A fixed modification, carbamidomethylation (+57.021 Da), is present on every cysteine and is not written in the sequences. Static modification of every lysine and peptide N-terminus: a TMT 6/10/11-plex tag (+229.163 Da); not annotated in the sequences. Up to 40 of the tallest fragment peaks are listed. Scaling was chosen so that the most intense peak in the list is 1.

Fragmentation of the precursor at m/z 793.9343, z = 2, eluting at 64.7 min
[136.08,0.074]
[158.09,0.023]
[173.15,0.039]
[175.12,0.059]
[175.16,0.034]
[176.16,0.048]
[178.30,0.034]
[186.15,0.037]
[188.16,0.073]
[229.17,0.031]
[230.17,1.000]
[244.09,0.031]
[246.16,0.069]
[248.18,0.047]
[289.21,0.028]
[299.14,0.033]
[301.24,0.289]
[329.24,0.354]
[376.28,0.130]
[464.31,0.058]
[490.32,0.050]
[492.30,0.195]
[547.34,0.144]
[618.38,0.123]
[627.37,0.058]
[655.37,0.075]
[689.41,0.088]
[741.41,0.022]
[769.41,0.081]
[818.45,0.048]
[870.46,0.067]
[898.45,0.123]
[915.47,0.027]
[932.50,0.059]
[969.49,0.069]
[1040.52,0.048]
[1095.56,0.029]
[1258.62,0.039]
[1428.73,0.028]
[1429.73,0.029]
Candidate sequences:
1. VYYNEAAGNK, very high
Modified residues: only the fixed ones
Chemical formula: C66[13C]8H113N15[15N]2O21
Calculated monoisotopic mass: 1585.8506 Da
Share of listed intensity explained: 84%
Source protein: Tubulin beta-2A chain (Tubb2a, Q7TMM9)
Protein positions: 49-58
Organism: Mus musculus
Neutral mass: 1585.854 Da
Stretches of unproven order: none
Peak identities:
[136.08,0.074] (imm Y)
[158.09,0.023] (unassigned)
[173.15,0.039] (unassigned)
[175.12,0.059] (unassigned)
[175.16,0.034] (unassigned)
[176.16,0.048] (unassigned)
[178.30,0.034] (unassigned)
[186.15,0.037] (unassigned)
[188.16,0.073] (unassigned)
[229.17,0.031] (unassigned)
[230.17,1.000] (cleaved tag)
[244.09,0.031] (NE internal)
[246.16,0.069] (unassigned)
[248.18,0.047] (unassigned)
[289.21,0.028] (unassigned)
[299.14,0.033] (unassigned)
[301.24,0.289] (a1)
[329.24,0.354] (b1)
[376.28,0.130] (y1)
[464.31,0.058] (a2)
[490.32,0.050] (y2)
[492.30,0.195] (b2)
[547.34,0.144] (y3)
[618.38,0.123] (y4)
[627.37,0.058] (a3)
[655.37,0.075] (b3)
[689.41,0.088] (y5)
[741.41,0.022] (a4)
[769.41,0.081] (b4)
[818.45,0.048] (y6)
[870.46,0.067] (a5)
[898.45,0.123] (b5)
[915.47,0.027] (y7-NH3)
[932.50,0.059] (y7)
[969.49,0.069] (b6)
[1040.52,0.048] (b7)
[1095.56,0.029] (y8)
[1258.62,0.039] (y9)
[1428.73,0.028] (unassigned)
[1429.73,0.029] (unassigned)

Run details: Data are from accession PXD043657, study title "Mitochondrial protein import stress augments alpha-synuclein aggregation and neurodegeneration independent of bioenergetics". The analysed material came from Mus musculus. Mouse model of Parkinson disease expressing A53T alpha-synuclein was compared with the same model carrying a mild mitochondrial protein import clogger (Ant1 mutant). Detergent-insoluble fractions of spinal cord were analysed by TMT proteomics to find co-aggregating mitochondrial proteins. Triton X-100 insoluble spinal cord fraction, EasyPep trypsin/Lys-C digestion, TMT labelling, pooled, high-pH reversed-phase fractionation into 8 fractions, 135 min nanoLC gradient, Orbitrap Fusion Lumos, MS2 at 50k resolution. The sample: material: spinal cord, Triton X-100 insoluble fraction; extract: 0.5% Triton X-100 insoluble fraction. Digestion of the proteins employed trypsin. Instrument used: Orbitrap Fusion Lumos.